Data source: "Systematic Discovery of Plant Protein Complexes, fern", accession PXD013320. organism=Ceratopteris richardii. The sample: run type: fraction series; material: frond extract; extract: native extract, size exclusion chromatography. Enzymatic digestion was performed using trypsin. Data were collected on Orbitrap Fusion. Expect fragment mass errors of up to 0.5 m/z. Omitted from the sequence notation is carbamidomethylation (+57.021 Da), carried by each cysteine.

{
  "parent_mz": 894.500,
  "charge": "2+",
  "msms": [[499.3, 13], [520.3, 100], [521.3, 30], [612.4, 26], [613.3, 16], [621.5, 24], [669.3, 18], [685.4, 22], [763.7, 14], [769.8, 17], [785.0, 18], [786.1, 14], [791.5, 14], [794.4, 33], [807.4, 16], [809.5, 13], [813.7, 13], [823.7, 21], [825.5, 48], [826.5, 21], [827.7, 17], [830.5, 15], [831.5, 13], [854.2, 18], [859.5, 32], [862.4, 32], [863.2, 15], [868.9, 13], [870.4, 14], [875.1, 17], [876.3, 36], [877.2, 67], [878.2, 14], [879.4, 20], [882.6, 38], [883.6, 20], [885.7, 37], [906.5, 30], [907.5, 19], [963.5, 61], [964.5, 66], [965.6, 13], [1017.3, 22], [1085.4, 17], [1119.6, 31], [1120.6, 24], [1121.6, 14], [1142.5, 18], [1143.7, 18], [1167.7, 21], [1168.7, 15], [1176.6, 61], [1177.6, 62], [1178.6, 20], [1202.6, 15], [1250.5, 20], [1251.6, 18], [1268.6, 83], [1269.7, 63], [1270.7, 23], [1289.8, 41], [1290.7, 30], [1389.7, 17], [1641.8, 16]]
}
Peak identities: {"y4": 520.3, "b14": 1268.6, "b14 M+1": 1269.7, "y9": 963.5, "y12": 1176.6, "b9": 825.5, "y13": 1289.8, "b10": 882.6, "precursor-H2O++": 885.7, "y17++": 859.5, "y11": 1119.6, "y8": 906.5, "y4 M+1": 521.3, "y13 M+1": 1290.7, "b6": 612.4, "y11 M+1": 1120.6, "y5": 621.5, "b9 M+1": 826.5, "b13": 1167.7, "b10 M+1": 883.6, "y8 M+1": 907.5, "b7": 669.3, "b17": 1641.8, "b9-H2O": 807.4, "b13 M+1": 1168.7, "b5": 499.3}
Match: ATNIVIGGVGGDLTPYLK
How sure: 0.99
Modifications: none
Elemental formula: C81H134N20O25
Matched intensity: 52%
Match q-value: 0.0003
Protein: Heterokaryon incompatibility domain-containing protein (KP509_17G057800, A0A8T2SX82)
Protein's organism: Ceratopteris richardii
Measured neutral mass: 1786.985 Da
Order not fixed by the main ion series: T2-V5, G8-V9, G11-L13, P15-L17